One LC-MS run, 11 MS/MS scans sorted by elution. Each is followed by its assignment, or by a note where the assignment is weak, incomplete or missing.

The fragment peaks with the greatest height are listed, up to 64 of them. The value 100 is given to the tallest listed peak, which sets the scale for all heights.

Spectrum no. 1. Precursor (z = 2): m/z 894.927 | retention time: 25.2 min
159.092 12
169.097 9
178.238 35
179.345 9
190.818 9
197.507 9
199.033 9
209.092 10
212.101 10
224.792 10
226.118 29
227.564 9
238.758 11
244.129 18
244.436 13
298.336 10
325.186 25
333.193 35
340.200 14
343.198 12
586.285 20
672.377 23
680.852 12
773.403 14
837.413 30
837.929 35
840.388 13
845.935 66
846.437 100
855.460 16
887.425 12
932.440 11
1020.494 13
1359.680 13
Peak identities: y2 +WK (333.193); y13++ (837.413); b2 +DK (244.129); b3 +V (343.198); b5 +QD (586.285); b2-H2O (226.118); b3-H2O (325.186); precursor-H3PO4++ (845.935); internal-PN (212.101); internal-PNK (340.200); W immonium (159.092); precursor-H3PO4++ isotope (846.437)
Leading candidate: DKVQDNHLS[+79.9663]PNKWK [probable]
Monoisotopic mass: 1787.8356 Da
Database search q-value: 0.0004
Protein: Potassium voltage-gated channel subfamily B member 1 (Kcnb1, Q03717)
Order taken from the database: Q4-D5, N6-K12, W13-K14

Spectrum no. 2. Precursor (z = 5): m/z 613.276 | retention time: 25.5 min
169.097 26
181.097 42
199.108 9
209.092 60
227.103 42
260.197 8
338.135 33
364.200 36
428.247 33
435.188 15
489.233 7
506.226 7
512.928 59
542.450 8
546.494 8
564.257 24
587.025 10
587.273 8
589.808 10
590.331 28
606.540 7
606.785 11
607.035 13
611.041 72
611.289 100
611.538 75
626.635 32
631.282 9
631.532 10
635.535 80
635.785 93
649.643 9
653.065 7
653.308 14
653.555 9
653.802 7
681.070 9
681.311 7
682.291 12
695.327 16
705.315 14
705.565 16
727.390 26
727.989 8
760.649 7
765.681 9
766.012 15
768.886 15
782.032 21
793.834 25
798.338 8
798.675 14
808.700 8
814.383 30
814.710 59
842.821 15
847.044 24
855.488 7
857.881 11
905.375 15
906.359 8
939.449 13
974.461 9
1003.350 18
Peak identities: y2 +IK (260.197); y5 +GC[+57.0215]I (590.331); y6 +H (727.390); y6++ (364.200); y7 +K (855.488); y7++ (428.247); y10++ +HAD (589.808); y13++ +SRD (768.886); y13+++ (512.928); y16++ +PED (939.449); y16+++ (626.635); y18+++ +HS[+79.9663] (727.989); y21+++ +PPY (847.044); b2 +EP (227.103); b2-H2O (209.092); b3-H2O (338.135); b4-H2O (435.188); b5-H2O (506.226); a2 (199.108)
Leading candidate: EPEPAPPYHS[+79.9663]PEDSRDHADKHGC[+57.0215]IIK [likely]; EPEPAPPY[+79.9663]HSPEDSRDHADKHGC[+57.0215]IIK [unlikely]
Protein: Potassium voltage-gated channel subfamily KQT member 2 (Kcnq2, Q9Z351)

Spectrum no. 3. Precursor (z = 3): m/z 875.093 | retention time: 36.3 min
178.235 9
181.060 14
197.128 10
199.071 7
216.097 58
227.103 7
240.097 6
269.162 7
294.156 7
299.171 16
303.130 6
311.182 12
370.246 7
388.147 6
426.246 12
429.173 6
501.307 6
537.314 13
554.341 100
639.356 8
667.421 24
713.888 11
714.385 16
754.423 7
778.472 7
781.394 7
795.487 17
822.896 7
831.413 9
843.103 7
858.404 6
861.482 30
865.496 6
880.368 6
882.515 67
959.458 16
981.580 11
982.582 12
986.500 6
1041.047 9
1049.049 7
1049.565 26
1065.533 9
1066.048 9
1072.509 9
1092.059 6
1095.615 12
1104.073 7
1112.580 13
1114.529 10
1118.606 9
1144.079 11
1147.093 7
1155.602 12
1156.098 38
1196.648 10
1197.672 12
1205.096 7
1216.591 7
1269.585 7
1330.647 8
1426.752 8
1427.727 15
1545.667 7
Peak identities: y5 (554.341); y6 +L (667.421); y7 +Q (795.487); y8 +S (882.515); y9 +V (981.580); y10 +N (1095.615); y18++ (1049.049); b2 +SQ (216.097); b3 +S (303.130); y5-NH3 (537.314); y5-NH3++ (269.162); y8-NH3 (865.496); y21-H3PO4++ (1155.602); b2-NH3 (199.071); b5-H3PO4 (429.173); b8-H3PO4 (781.394); b10-H3PO4 (1072.509); internal-PV (197.128); internal-PGR (311.182); y9 isotope (982.582)
Leading candidate: SQSGS[+79.9663]PVRYQQETNVSQLPGRPK [probable]
Monoisotopic mass: 2622.2551 Da
Protein: Protein TANC2 (Tanc2, A2A690)
Order taken from the database: S1-Q2, G4-S5, P6-T13, P19-K23

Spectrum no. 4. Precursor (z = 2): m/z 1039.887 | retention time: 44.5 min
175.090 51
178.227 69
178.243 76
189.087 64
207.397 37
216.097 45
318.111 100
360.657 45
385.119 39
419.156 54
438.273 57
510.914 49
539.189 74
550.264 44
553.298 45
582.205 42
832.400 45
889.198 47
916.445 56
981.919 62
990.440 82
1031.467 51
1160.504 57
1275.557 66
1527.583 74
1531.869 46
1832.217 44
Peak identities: y3 +YKK (438.273); y4 +D (553.298); y7 +FES (916.445); y8 +D (1031.467); y9 +E (1160.504); y10 +D (1275.557); b3 +MAD (318.111); b4 +T (419.156); a2 (175.090)
Leading candidate: MADTS[+79.9663]SMDEDFESDYKK [possible]; MADTSS[+79.9663]MDEDFESDYKK [unlikely]; MADT[+79.9663]SSMDEDFESDYKK [unlikely]
Protein: Ubiquitin carboxyl-terminal hydrolase 32 (Usp32, F8VPZ3)

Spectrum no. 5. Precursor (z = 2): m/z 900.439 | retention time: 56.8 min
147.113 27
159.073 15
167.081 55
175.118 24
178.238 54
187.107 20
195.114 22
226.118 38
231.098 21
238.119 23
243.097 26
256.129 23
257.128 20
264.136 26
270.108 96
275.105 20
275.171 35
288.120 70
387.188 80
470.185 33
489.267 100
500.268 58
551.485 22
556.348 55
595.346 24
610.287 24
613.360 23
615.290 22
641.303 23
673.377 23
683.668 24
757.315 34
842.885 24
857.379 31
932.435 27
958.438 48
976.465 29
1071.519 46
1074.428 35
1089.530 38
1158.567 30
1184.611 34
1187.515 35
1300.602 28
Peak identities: y1 +K (147.113); y5 (489.267); y7 +TS[+79.9663] (757.315); y10 +TTD (1074.428); y11 +I (1187.515); y12 +I (1300.602); b3 +GTE (288.120); b4 +V (387.188); b5 +I (500.268); b6 +I (613.360); y10-H3PO4 (976.465); y11-H3PO4 (1089.530); b3-H2O (270.108); b6-H2O (595.346); internal-TE (231.098)
Leading candidate: GTEVIIITTDTS[+79.9663]PSGTK [likely]; GTEVIIITTDT[+79.9663]SPSGTK [unlikely]
Protein: Ankyrin repeat domain 34A (Ankrd34a, B2RW11)

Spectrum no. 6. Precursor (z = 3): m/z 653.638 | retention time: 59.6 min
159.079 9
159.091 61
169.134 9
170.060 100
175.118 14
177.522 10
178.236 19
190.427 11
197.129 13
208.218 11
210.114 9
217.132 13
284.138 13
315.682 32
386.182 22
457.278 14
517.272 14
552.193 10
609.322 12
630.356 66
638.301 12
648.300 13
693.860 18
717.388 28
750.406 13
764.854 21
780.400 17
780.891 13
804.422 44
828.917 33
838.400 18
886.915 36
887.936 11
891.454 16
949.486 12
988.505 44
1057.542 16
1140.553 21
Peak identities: y1 +R (175.118); y6 (630.356); y6++ (315.682); y7 +S (717.388); y8 +S (804.422); y9 +S (891.454); y10 +P (988.505); y15++ (764.854); y17++ +PF (886.915); b2 +WP (284.138); W immonium (159.091)
Leading candidate: WPFSGKTS[+79.9663]PSSSPASLSR [probable]; WPFS[+79.9663]GKTSPSSSPASLSR [unlikely]
Monoisotopic mass: 1957.8935 Da
Protein: Choline-phosphate cytidylyltransferase A (Pcyt1a, P49586)
Order taken from the database: S4-S8, P13-S17

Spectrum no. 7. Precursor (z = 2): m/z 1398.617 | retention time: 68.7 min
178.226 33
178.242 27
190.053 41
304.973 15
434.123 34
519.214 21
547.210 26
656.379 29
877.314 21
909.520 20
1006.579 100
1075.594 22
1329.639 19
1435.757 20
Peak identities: y6 (656.379); y8 +PR (909.520); y9 +P (1006.579); b1 +[+42.0106]-M[+15.9949] (190.053); b3 +ED (434.123); b4 +I (547.210); b7 +DQS (877.314); y10-H3PO4 (1075.594); y14-H3PO4 (1435.757); a4 (519.214)
Leading candidate: [+42.0106]-M[+15.9949]EDIDQSSLVSSSADS[+79.9663]PPRPPPAFK [probable]
Monoisotopic mass: 2795.2361 Da
Protein: Reticulon-4 (Rtn4, Q99P72)
Order taken from the database: E2-D3, D5-S7, S8-S16, P18-R19, P20-K25

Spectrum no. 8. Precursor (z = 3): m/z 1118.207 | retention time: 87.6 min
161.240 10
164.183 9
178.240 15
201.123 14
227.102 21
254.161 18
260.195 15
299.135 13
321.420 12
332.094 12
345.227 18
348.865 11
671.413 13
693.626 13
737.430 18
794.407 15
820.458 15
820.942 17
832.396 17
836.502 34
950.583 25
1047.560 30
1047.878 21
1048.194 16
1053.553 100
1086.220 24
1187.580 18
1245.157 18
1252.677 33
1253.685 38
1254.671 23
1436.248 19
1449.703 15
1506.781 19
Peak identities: y2 +LK (260.195); y6 (671.413); b2 +RP (254.161); b7 (737.430); b8 +V (836.502); b12 (1252.677); b12 isotope (1253.685)
Leading candidate: RPTPATLVLTSDQS[+79.9663]S[+79.9663]PEIDEDRIPNSLLK [unlikely]; RPTPATLVLTSDQSS[+79.9663]PEIDEDRIPNS[+79.9663]LLK [unlikely]; RPTPATLVLTS[+79.9663]DQSS[+79.9663]PEIDEDRIPNSLLK [unlikely]

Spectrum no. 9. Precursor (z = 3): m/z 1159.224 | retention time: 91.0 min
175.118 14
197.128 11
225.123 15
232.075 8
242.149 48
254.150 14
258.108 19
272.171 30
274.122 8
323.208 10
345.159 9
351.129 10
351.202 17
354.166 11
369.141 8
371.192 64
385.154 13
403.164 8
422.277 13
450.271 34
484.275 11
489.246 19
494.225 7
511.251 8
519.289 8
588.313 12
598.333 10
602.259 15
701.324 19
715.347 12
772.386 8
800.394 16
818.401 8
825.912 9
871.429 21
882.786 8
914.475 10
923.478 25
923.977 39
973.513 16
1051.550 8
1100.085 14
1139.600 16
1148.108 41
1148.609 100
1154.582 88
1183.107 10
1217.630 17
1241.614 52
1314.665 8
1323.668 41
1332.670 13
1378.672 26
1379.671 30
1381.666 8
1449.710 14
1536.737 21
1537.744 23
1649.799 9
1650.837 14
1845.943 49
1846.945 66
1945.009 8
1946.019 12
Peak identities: y1 +R (175.118); y4 +YFI (598.333); y7 +GSE (871.429); y10 +PSV (1154.582); y11 +S (1241.614); y12 +H (1378.672); y13 +A (1449.710); y14 +S (1536.737); y17 +PVL (1845.943); y17++ (923.478); y18 +V (1945.009); y22++ (1148.108); b2 +LQ (242.149); b3 +E (371.192); b4 +L (484.275); b6 +C[+57.0215]A (715.347); y17-H2O++ (914.475); y22-NH3++ (1139.600); b2-NH3 (225.123); b3-NH3 (354.166); internal-VP (197.128); internal-C[+57.0215]A (232.075); internal-PGV (254.150); internal-QE (258.108); internal-LC[+57.0215] (274.122); internal-LC[+57.0215]A (345.159); internal-PPGV (351.202); internal-ELC[+57.0215]-H2O (385.154); internal-ELC[+57.0215] (403.164); internal-PPGVV (450.271); y17++ isotope (923.977); y22++ isotope (1148.609); y12 isotope (1379.671); y14 isotope (1537.744); y17 isotope (1846.945); y18 isotope (1946.019)
Leading candidate: LQELC[+57.0215]APDSS[+79.9663]PPGVVPVLSAHSPSVGSEYFIR [likely]; LQELC[+57.0215]APDS[+79.9663]SPPGVVPVLSAHSPSVGSEYFIR [unlikely]
Protein: Serine/threonine-protein kinase LMTK1 (Aatk, Q80YE4)

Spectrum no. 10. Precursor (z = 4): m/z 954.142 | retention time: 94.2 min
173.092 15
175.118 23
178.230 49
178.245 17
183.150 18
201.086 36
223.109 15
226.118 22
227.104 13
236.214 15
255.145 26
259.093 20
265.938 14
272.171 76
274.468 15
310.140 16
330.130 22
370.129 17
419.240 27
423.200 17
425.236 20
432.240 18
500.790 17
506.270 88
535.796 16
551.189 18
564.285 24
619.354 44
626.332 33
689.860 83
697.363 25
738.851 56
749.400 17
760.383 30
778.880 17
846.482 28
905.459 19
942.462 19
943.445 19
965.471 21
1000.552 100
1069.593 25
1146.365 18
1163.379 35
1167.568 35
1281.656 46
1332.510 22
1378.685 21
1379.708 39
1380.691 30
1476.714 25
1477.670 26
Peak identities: y1 +R (175.118); y2 +P (272.171); y3 +F (419.240); y4 +S (506.270); y5 +L (619.354); y7 +NL (846.482); y9 +PG (1000.552); y9++ (500.790); y10 +S[+79.9663] (1167.568); y13++ +PPD (738.851); b2 +AE (201.086); b3 +E (330.130); b10 (1163.379); y2-NH3 (255.145); y10-H3PO4 (1069.593); y12-H3PO4 (1281.656); y13-H3PO4++ (689.860); b10-NH3 (1146.365); a2 (173.092); internal-EE (259.093); internal-PPD (310.140)
Leading candidate: AEEEEC[+57.0215]ENDGVGGS[+79.9663]LLC[+57.0215]SYGTPPDS[+79.9663]PGNLLSFPR [unlikely]; AEEEEC[+57.0215]ENDGVGGSLLC[+57.0215]S[+79.9663]YGTPPDS[+79.9663]PGNLLSFPR [unlikely]; AEEEEC[+57.0215]ENDGVGGSLLC[+57.0215]SY[+79.9663]GTPPDS[+79.9663]PGNLLSFPR [unlikely]; AEEEEC[+57.0215]ENDGVGGSLLC[+57.0215]SYGT[+79.9663]PPDS[+79.9663]PGNLLSFPR [unlikely]
Protein: Phosphatidylinositol 5-phosphate 4-kinase type-2 beta (Pip4k2b, Q80XI4)

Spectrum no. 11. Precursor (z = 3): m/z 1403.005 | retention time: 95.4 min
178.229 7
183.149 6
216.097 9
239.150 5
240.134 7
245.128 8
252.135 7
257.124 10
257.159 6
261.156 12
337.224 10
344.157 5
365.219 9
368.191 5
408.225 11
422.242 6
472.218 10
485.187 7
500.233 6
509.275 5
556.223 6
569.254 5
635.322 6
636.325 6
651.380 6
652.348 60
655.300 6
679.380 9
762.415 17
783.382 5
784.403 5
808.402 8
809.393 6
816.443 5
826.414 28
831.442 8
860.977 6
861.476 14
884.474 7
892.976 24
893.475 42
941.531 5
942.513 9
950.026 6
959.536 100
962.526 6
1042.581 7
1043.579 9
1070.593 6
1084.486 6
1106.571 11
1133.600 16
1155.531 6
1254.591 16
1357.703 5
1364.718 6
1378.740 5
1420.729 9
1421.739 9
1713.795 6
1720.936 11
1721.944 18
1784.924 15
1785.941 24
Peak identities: y2 +NK (261.156); y3 +F (408.225); y5 +PF (652.348); y8 +PPL (959.536); y9 +M[+15.9949] (1106.571); y13 (1420.729); y17 (1784.924); y17++ (892.976); b2 +SQ (216.097); b3 +Q (344.157); b4 +Q (472.218); b7 +KPE (826.414); b9 +EE (1084.486); b10 +A (1155.531); b11 +V (1254.591); y5-NH3 (635.322); y8-NH3 (942.513); y17-CH4SO (1720.936); y17-CH4SO++ (860.977); y17-NH3++ (884.474); b7-H2O (808.402); b7-NH3 (809.393); b10-H2O++ (569.254); internal-PF (245.128); internal-PGP (252.135); internal-QQ (257.124); internal-QK (257.159); internal-IPGP (365.219); internal-PGPLG (422.242); internal-PEEE (485.187); internal-PTATE (500.233); internal-PGPLGS (509.275); internal-PEEEA (556.223); y17++ isotope (893.475); y13 isotope (1421.739); y17-CH4SO isotope (1721.944); y17 isotope (1785.941)
Leading candidate: SQQQKPEEEAVSSSQS[+79.9663]PTATEIPGPLGSGLM[+15.9949]PPLPFFNK [possible]; SQQQKPEEEAVS[+79.9663]SSQSPTATEIPGPLGSGLM[+15.9949]PPLPFFNK [unlikely]; SQQQKPEEEAVSS[+79.9663]SQSPTATEIPGPLGSGLM[+15.9949]PPLPFFNK [unlikely]; SQQQKPEEEAVSSS[+79.9663]QSPTATEIPGPLGSGLM[+15.9949]PPLPFFNK [unlikely]

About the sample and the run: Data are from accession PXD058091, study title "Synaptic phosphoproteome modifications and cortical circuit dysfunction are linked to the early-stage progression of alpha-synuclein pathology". This one is from Mus musculus. For digestion, trypsin was used. The mass spectrometer used was Orbitrap Fusion Lumos, with HCD as the fragmentation method.